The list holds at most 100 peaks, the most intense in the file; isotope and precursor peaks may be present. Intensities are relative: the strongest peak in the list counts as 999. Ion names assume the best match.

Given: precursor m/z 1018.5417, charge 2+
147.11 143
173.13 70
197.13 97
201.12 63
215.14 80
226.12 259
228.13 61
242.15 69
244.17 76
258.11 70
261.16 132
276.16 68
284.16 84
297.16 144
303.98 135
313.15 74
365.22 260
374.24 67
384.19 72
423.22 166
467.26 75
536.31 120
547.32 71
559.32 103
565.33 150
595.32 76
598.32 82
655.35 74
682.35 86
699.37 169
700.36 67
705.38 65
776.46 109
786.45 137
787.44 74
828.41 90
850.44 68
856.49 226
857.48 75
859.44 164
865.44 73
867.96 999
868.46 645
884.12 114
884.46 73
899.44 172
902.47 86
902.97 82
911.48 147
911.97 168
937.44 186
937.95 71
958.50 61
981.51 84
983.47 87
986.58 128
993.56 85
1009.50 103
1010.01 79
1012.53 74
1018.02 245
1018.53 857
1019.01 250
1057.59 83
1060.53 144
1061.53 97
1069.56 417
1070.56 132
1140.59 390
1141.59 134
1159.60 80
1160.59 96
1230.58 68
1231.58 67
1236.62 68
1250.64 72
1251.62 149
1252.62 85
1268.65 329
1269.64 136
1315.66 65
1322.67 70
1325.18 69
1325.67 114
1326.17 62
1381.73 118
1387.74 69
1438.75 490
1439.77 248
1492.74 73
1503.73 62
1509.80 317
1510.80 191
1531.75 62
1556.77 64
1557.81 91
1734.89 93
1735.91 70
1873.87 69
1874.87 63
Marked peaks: 147.11 y1, 197.13 b2-H2O, 215.14 b2, 226.12 internal PQ, 242.15 internal LQ, 261.16 internal LF, 276.16 y2, 284.16 b3-H2O, 297.16 internal PQA, 313.15 internal SPQ, 384.19 internal SPQA, 423.22 y3, 467.26 internal PQAGL, 536.31 y4, 595.32 internal PQAGLQ, 598.32 b6, 655.35 b7, 682.35 y5-NH3, 699.37 y5, 828.41 y6, 859.44 y16-NH3^2, 867.96 y16^2, 868.46 y16^2 isotope, 899.44 y7, 902.47 y17-H2O^2, 902.97 y17-H2O^2 isotope, 911.48 y17^2, 911.97 y17^2 isotope, 1012.53 y8, 1069.56 y9, 1070.56 y9 isotope, 1140.59 y10, 1141.59 y10 isotope, 1250.64 y11-H2O, 1251.62 y11-NH3, 1252.62 y11-NH3 isotope, 1268.65 y11, 1269.64 y11 isotope, 1381.73 y12, 1438.75 y13, 1439.77 y13 isotope, 1492.74 y14-NH3, 1509.80 y14, 1510.80 y14 isotope, 1734.89 y16
Hits:
- ITSPQAGLQAGLAEYLFEK: 0.99
PTMs: none
Monoisotopic mass: 2035.0626 Da
Precursor mass error: +3.1 ppm
Organism: Bos taurus
Order not shown by the fragments: I1-T2, P4-Q5

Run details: The material is from Bos taurus. The sample: material: testes parenchyma. Peptides were generated by digestion with trypsin. Mass spectrometer Q Exactive, fragmentation HCD.